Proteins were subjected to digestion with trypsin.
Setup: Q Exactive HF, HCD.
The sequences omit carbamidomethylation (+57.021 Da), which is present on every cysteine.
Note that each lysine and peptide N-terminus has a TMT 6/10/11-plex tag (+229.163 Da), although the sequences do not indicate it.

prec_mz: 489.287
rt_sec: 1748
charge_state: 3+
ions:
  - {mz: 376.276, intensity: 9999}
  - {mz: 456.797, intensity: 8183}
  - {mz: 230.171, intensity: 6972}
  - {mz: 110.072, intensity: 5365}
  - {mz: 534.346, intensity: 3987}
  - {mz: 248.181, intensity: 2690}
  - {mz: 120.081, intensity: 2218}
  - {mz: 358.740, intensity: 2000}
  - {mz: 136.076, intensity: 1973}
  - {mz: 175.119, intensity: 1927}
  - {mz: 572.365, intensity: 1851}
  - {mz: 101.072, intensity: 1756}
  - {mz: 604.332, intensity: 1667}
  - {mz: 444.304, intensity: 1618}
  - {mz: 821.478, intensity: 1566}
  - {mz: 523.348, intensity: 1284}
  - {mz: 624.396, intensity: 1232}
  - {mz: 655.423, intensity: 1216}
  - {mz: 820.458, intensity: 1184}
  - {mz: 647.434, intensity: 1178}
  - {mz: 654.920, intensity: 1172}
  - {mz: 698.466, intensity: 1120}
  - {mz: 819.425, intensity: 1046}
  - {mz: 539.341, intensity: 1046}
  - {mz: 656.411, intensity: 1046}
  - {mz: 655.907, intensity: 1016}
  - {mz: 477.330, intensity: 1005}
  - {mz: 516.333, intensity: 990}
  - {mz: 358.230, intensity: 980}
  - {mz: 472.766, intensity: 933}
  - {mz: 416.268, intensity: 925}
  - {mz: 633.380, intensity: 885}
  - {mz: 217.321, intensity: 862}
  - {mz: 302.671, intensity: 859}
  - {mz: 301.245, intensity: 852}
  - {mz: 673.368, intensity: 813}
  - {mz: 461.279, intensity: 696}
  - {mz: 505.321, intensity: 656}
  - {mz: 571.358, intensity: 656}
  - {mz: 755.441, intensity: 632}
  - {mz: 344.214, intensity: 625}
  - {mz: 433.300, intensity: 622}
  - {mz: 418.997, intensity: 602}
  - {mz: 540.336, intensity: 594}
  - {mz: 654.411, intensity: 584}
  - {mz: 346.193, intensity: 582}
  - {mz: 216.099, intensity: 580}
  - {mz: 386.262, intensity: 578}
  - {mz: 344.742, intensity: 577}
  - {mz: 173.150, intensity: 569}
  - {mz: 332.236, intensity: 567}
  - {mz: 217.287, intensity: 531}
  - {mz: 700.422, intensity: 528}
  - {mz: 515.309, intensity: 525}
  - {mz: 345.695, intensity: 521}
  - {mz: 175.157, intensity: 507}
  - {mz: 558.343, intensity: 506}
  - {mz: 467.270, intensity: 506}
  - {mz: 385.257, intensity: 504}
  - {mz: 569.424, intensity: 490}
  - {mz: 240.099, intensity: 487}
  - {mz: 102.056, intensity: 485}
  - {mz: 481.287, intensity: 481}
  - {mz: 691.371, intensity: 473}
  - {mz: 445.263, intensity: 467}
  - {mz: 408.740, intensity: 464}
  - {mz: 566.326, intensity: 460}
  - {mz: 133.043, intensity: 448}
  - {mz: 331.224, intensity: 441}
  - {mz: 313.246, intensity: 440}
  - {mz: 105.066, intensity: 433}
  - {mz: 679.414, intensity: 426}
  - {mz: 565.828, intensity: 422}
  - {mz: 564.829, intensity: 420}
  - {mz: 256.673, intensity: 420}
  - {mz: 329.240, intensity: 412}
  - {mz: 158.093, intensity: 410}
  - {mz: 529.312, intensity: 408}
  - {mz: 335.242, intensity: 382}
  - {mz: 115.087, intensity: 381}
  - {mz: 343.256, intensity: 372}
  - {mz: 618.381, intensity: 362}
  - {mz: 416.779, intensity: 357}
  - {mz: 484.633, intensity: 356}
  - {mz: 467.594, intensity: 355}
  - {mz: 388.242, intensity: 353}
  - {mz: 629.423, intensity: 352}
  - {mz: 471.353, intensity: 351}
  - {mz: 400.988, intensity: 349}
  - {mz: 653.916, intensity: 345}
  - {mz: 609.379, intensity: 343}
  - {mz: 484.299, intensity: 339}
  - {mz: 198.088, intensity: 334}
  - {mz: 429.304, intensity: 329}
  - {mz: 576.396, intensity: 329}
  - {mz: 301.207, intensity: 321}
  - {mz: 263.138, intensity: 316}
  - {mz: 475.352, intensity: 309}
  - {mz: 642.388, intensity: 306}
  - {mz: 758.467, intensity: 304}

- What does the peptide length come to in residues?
  Length: 9 residues.

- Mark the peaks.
  y(1): 376.276
y(2): 477.330
y(3): 534.346
y(4): 647.434
y(5)++: 388.242
b(1): 344.214
b(3): 604.332
b(4): 691.371
b(5): 819.425
y(3)-H2O: 516.333
y(4)-H2O: 629.423
y(5)-NH3: 758.467
b(3)-CH4SO: 540.336
a(2): 429.304
imm. Q: 101.072
tag ion: 230.171

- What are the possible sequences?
  NLM[Oxidation]SQLGTK
Match confidence: 0.99